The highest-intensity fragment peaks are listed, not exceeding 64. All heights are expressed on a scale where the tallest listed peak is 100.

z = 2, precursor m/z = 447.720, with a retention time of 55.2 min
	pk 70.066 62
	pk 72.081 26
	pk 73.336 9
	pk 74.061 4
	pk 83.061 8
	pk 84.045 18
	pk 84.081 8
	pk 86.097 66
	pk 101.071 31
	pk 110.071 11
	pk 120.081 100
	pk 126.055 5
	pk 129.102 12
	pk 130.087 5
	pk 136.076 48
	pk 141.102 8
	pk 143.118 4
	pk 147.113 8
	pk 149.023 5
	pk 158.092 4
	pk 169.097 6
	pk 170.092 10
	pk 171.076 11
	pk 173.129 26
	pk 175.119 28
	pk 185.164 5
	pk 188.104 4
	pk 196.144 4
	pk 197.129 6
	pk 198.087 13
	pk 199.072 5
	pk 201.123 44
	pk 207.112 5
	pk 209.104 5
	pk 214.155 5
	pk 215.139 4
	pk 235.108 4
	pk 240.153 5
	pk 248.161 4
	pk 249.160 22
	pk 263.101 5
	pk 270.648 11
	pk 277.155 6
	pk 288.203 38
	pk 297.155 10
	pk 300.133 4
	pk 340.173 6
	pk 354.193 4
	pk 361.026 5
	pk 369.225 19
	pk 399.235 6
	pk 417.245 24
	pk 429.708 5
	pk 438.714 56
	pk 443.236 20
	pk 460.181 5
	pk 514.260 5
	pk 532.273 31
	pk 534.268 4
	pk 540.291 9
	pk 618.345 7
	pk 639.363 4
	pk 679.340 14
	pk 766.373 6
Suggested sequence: QSFDELR - very high
Elemental formula: C38H59N11O14 | Matched intensity: 49% | Bond coverage: 6 of 6 | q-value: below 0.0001 | Source protein: Pyruvate kinase (NEMVEDRAFT_v1g157664, A7RER9) | Protein's organism: Nematostella vectensis | Neutral mass: 893.425 Da
Assignments:
84.045 immonium E-H2O
86.097 immonium L/I
101.071 a1
120.081 immonium F
158.092 y1-NH3
175.119 y1
188.104 a2
198.087 b2-H2O
199.072 b2-NH3
207.112 internal-SF-CO
235.108 internal-SF
263.101 internal-FD
288.203 y2
340.173 y5++
399.235 y3-H2O
417.245 y3
438.714 prec-H2O++
460.181 b4-H2O
514.260 y4-H2O
532.273 y4
679.340 y5
766.373 y6

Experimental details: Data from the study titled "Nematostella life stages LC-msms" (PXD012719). Sample source (organism): Nematostella vectensis. The digestion used trypsin. MS2 spectra: HCD, acquired on Q Exactive.